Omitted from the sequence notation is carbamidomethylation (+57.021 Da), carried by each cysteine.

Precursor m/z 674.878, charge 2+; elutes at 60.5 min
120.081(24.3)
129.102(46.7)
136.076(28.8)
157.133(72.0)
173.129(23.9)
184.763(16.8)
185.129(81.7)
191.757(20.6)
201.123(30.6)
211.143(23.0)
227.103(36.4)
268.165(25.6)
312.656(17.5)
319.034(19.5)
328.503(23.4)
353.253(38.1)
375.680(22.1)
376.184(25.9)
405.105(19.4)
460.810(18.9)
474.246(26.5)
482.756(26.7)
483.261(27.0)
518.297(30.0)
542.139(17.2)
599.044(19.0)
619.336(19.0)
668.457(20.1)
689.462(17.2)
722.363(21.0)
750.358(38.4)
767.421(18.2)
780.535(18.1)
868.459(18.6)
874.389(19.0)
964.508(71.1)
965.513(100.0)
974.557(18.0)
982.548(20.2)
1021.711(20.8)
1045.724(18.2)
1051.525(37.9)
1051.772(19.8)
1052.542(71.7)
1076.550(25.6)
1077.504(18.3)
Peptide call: ALLSPTFTSGNLK
Probability: 90%
Alternative assignments: none
Modified residues: none
Explained intensity: 34%
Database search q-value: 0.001
Source protein: Cytochrome P450 3A16 (Cyp3a16, Q64481)
Location: 131-143
Species: Mus musculus
Observed mass: 1347.741 Da
Residues whose order the peaks leave open: A1-L2, P5-F7, S9-K13
What each peak is: 518.30: y5, 619.34: y6, 964.51: y9, 482.76: y9++, 1051.53: y10, 185.13: b2, 129.10: y1-H2O, 474.25: y9-NH3++, 157.13: a2, 120.08: imm. F, 483.26: y9++ 13C

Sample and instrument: Organism of origin: Mus musculus. Sample conditions: strain: CD-1 IGS. The proteins were cleaved with trypsin. Source instrument: Orbitrap Fusion.